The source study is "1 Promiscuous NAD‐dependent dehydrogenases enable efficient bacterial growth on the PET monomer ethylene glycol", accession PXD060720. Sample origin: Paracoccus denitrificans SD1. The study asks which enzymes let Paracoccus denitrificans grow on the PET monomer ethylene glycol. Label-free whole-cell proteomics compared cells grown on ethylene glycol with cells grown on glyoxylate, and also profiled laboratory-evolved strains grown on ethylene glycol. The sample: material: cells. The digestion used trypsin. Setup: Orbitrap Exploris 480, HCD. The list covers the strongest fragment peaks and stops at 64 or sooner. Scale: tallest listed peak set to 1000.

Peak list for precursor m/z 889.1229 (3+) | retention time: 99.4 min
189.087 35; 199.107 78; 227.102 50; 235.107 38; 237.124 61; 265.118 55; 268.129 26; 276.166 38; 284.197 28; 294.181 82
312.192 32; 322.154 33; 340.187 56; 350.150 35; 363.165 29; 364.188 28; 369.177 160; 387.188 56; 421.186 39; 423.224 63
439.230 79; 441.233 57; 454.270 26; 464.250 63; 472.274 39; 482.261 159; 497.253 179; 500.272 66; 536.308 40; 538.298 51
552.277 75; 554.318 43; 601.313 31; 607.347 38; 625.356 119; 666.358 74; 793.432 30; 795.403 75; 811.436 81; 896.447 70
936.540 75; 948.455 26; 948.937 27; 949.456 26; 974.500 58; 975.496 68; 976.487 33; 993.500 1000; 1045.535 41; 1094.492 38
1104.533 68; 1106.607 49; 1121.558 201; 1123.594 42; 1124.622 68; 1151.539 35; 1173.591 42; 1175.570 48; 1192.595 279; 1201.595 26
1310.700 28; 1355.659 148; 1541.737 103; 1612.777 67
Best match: TSPTIPELTLAWYAQPTEQVYTR (prob. 0.99)
Explained intensity: 83% | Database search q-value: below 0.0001
Peak assignments: y2 (276.166), y3 (439.230), y4 (538.298), y5 (666.358), y6 (795.403), y7 (896.447), y8 (993.500), y8^2 (497.253), y9 (1121.558), y10 (1192.595), y11 (1355.659), y12 (1541.737), y13 (1612.777), b2 (189.087), b4 (387.188), b5 (500.272), b11 (1124.622), b12 (1310.700), y8-H2O (975.496), y9-NH3 (1104.533), y9-H2O^2 (552.277), y10-NH3 (1175.570), b3-H2O (268.129), b4-H2O (369.177), b5-H2O (482.261), b11-H2O (1106.607), a5 (472.274), internal PT (199.107), internal PE (227.102), internal YA (235.107), internal YT-CO (237.124), internal YT (265.118), internal PTI-H2O (294.181), internal PTI (312.192), internal WY-CO (322.154), internal IPE (340.187), internal WY (350.150), internal YAQ (363.165), internal VYT (364.188), internal AWY (421.186), internal TIPE (441.233), internal PELTL (554.318), internal PELTLA (625.356)